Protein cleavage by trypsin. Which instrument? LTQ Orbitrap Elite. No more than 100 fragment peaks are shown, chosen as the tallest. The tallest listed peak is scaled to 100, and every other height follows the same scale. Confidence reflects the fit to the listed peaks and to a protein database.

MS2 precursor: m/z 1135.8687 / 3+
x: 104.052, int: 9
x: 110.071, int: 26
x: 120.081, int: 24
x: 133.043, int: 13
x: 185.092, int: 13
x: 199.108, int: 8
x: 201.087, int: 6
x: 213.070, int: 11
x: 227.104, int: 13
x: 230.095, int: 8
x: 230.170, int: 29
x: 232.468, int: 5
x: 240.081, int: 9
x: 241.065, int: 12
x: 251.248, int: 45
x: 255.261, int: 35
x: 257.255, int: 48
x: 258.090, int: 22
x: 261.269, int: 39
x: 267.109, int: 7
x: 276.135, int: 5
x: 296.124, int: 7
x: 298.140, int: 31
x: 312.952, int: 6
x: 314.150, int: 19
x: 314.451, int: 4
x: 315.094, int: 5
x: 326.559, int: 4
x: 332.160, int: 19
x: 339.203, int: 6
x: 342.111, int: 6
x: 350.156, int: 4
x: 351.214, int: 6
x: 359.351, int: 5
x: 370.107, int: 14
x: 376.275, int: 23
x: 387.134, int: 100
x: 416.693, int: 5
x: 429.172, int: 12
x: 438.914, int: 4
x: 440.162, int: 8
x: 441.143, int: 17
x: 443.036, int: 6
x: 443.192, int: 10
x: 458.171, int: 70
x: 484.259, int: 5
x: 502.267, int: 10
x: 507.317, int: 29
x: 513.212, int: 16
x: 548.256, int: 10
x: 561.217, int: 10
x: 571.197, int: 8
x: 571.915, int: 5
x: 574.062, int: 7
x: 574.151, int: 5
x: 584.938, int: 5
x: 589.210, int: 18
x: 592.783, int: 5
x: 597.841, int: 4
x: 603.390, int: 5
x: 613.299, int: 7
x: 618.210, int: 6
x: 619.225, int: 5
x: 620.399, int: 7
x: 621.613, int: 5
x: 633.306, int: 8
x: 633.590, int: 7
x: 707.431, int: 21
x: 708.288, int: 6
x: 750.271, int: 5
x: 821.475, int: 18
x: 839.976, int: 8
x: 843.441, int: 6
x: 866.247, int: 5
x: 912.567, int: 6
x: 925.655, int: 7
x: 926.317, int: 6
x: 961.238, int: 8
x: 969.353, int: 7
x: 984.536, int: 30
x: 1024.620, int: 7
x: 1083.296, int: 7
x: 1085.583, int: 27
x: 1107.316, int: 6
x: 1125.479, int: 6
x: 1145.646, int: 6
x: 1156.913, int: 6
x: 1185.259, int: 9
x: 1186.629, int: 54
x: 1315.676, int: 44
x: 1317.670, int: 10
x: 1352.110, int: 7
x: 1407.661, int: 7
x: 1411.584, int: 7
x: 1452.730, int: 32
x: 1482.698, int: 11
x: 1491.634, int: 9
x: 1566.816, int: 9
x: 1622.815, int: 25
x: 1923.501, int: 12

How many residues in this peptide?
It has 28 residues.

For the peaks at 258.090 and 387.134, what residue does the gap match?
The residue matching the gap of 129.044 is glutamate (E), residue mass 129.043.

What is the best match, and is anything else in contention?
C(cam)PEAMFQPSFLGMESAGLHETTYNSIMK(tmt)
Confidence: near certain

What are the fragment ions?
imm M (104.052) | imm H (110.071) | imm F (120.081) | a1 (133.043) | internal PS (185.092) | internal PE-CO (199.108) | internal EA (201.087) | internal PE (227.104) | a2 (230.095) | cleaved tag (230.170) | b2-H2O (240.081) | b2 (258.090) | internal HE (267.109) | internal FQ (276.135) | internal PEA (298.140) | internal PSF-H2O (314.150) | internal PSF (332.160) | internal AMF (350.156) | y1 (376.275) | b3 (387.134) | b4-H2O (440.162) | b4 (458.171) | y6-NH3++ (484.259) | internal PSFLG (502.267) | y2 (507.317) | a5 (561.217) | b5-H2O (571.197) | b5 (589.210) | y3 (620.399) | internal PSFLGM (633.306) | y4 (707.431) | y5 (821.475) | y6 (984.536) | y7 (1085.583) | y8 (1186.629) | y9 (1315.676) | y10 (1452.730)